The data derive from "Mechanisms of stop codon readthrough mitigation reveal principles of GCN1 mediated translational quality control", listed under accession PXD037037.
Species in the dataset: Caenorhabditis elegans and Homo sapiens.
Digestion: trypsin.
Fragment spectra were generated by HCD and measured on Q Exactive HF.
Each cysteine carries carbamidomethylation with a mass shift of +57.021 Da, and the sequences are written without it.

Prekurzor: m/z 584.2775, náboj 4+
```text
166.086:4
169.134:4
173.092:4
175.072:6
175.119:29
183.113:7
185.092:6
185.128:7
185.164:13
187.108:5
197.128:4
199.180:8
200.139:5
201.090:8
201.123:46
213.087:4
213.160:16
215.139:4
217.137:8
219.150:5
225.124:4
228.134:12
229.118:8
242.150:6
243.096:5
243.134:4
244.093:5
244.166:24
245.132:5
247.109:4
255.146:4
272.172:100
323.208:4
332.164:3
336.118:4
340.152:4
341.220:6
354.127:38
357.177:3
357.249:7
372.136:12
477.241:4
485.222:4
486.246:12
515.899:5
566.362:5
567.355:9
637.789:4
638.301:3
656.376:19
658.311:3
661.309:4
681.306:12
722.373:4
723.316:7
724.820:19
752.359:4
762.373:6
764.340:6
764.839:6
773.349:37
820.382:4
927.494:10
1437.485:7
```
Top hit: IAETSSSLPSSGMDGDRSHMLR, 90%
Theoretical neutral mass: 2333.0740 Da
Precursor error: +3.0 ppm
Explained intensity: 22%
Bonds covered: 7 of 21
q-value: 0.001
Species: Caenorhabditis elegans
Precursor neutral mass: 2333.081 Da
Order taken from the database: I1-A2, E3-L8, G12-D14, G15-L21
Ion assignments: y1+ = 175.119, b2+ = 185.128, y8-H2O++ = 477.241, y8++ = 486.246, y14+++ = 515.899, y11++ = 637.789, y12++ = 681.306, y13++ = 724.820, y14-H2O++ = 764.340, y14-NH3++ = 764.839, y14++ = 773.349